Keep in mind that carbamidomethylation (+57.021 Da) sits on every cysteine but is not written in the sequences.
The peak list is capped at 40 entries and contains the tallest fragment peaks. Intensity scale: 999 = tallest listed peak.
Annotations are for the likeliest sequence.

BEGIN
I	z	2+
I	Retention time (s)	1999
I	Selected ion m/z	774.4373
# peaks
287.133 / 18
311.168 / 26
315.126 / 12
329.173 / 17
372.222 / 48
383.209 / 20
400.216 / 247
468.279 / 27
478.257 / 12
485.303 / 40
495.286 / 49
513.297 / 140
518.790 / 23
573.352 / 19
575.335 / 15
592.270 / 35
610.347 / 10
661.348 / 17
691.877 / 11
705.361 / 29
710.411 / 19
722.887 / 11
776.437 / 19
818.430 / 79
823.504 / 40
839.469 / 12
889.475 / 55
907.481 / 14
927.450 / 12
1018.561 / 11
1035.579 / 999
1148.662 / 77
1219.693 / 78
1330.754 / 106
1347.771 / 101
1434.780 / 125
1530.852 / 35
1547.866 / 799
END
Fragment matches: 573.352 = y5, 710.411 = y6, 823.504 = y7, 1035.579 = y9, 1148.662 = y10, 1219.693 = y11, 1347.771 = y12, 1434.780 = y13, 329.173 = b3, 400.216 = b4, 513.297 = b5, 610.347 = b6, 1330.754 = b12, 1018.561 = y9-NH3, 311.168 = b3-H2O, 495.286 = b5-H2O, 372.222 = a4, 485.303 = a5, 1547.866 = parent, 287.133 = internal SQA, 592.270 = internal PDLHE
Best match: ISQAIPDLHELLAK (0.99)
Mods: none
Theoretical neutral mass: 1546.8719 Da
Intensity explained: 88%
Bonds covered: 10 of 13
From protein: Uncharacterized protein (PDIGIT_LOCUS2303, A0A9W4XEZ2)
Position in protein: 673-686
Organism: Periconia digitata
Measured neutral mass: 1546.860 Da
Stretches of unproven order: E10-L12, A13-K14

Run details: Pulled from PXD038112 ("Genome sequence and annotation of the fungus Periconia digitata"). Sample: Periconia digitata. Sample conditions: strain: Y3 (CNCM I-4278); material: mycelium. Proteins were proteolysed with trypsin. Instrument: timsTOF Pro.